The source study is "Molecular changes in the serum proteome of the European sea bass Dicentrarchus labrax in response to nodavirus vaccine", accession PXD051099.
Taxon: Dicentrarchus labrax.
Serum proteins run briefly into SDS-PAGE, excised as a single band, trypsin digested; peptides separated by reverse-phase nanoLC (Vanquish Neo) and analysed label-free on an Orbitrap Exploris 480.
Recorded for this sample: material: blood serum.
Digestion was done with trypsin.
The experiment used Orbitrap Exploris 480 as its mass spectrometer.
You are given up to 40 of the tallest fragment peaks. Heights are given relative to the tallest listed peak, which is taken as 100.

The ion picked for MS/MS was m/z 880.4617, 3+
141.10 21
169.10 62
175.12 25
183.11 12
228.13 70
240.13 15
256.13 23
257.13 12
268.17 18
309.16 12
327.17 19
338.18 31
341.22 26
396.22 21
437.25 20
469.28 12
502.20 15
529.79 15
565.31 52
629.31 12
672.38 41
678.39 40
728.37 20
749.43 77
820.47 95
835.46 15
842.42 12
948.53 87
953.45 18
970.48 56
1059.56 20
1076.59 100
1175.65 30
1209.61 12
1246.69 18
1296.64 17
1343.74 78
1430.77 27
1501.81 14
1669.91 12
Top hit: GAVIQC[Carbamidomethyl]VNQPAASPAVQQAAIQVYR, very high, 99%
Modifications: carbamidomethylation on C6
Molecular formula: C114H187N35O35S
Calculated monoisotopic mass: 2638.3650 Da
Error: -0.6 ppm
Explained intensity: 97%
Bond coverage: 21 of 24
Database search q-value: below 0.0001
Residues the ladder does not order: G1-V3, P10-A11
Annotation:
175.12	y1
338.18	y2
437.25	y3
565.31	y4
678.39	y5
749.43	y6
820.47	y7
948.53	y8
1076.59	y9
1175.65	y10
1246.69	y11
1343.74	y12
672.38	y12++
1430.77	y13
1501.81	y14
1669.91	y16
835.46	y16++
228.13	b3
341.22	b4
469.28	b5
629.31	b6
728.37	b7
842.42	b8
970.48	b9
1209.61	b12
1296.64	b13
1059.56	y9-NH3
953.45	b9-NH3
141.10	internal PA-CO
169.10	internal PA
240.13	internal PAA
256.13	internal ASP
257.13	internal QQ
268.17	internal PAV
327.17	internal PAAS
396.22	internal PAVQ
502.20	internal QC[Carbamidomethyl]VN